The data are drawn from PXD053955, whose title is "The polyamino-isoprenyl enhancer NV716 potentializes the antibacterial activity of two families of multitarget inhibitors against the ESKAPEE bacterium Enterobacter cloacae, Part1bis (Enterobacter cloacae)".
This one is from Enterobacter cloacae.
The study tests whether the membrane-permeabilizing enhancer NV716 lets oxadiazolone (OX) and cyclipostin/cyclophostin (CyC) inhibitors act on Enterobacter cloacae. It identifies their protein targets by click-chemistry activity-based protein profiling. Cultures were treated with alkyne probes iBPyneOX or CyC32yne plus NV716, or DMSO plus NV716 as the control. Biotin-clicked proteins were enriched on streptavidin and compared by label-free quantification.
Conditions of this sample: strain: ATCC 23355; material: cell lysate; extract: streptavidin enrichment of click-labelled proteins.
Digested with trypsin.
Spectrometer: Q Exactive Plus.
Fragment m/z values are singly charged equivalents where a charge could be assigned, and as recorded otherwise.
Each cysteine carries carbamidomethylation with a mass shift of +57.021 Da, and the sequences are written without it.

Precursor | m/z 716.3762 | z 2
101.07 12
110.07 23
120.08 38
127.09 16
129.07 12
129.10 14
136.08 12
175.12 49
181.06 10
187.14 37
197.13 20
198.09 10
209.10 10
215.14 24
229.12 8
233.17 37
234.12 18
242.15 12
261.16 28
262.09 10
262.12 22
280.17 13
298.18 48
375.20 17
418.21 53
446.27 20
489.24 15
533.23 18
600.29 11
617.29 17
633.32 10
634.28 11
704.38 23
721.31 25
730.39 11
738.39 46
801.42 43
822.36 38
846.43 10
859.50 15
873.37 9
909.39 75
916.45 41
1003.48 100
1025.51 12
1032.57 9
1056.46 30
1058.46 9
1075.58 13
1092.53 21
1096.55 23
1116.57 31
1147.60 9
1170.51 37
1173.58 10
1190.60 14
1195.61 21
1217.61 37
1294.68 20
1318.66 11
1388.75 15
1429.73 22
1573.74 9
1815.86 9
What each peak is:
- immonium Q, 101.07
- y1, 175.12
- a2, 187.14
- b2-H2O, 197.13
- b2, 215.14
- b3-H2O, 298.18
- y4, 489.24
- y6, 730.39
- y7, 801.42
- y8, 916.45
- y9, 1003.48
- y10, 1116.57
- y11, 1217.61
- y12, 1318.66
Interpretation: ITTLSDALQQADR
How sure: almost certain, 99%
Alternative assignments: -
Modifications: none | Formula: C59H102N18O23 | Calculated mass: 1430.7365 Da | Precursor error: +0.9 ppm | Intensity explained: 33% | Bond coverage: 9 of 12 | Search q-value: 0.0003 | Species: Enterobacter cloacae | Neutral mass: 1430.738 Da